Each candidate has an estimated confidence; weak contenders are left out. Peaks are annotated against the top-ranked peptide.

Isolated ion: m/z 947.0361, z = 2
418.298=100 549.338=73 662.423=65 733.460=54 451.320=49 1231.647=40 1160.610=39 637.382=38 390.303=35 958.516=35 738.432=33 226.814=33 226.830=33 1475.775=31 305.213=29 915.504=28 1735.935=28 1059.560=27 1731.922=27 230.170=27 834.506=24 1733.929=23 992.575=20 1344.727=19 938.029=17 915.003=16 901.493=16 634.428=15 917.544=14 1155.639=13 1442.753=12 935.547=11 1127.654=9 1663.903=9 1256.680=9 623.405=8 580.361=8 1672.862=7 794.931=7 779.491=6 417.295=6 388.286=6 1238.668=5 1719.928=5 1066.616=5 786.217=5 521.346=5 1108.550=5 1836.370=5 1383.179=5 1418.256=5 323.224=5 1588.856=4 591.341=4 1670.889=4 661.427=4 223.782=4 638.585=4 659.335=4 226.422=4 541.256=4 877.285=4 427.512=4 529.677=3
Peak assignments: y_1 451.320, y_2 580.361, y_3 637.382, y_4 738.432, y_5 901.493, y_6 958.516, y_7 1059.560, y_8 1160.610, y_9 1231.647, y_10 1344.727, y_11 1475.775, b_1 418.298, b_2 549.338, b_3 662.423, b_4 733.460, b_5 834.506, b_6 935.547, b_7 992.575, b_8 1155.639, b_9 1256.680, b_11 1442.753, b_6-H2O 917.544, b_9-H2O 1238.668, a_1 390.303, a_2 521.346, a_3 634.428, prec-H2O^2 938.029, tag ion 305.213
Top candidate: (+304.21)-IMIATTGYTGEK(+304.21)
P(correct): 0.99
Next best: -
PTMs: a TMTpro tag on the N-terminus and a TMTpro tag on K12; Chemical formula: C72[13C]14H143N15[15N]4O25S; Mass error: +0.1 ppm; Matched intensity: 70%; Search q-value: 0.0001; Source protein: Aminomethyltransferase (gcvT, Q6MQ03); Species: Bdellovibrio bacteriovorus; Neutral mass: 1892.058 Da; Residues whose order the peaks leave open: none

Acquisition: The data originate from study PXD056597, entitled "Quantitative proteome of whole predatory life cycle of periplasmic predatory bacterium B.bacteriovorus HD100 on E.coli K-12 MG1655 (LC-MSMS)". The sample is from Bdellovibrio bacteriovorus HD100. Digested with trypsin. These spectra were measured on Orbitrap Fusion Lumos.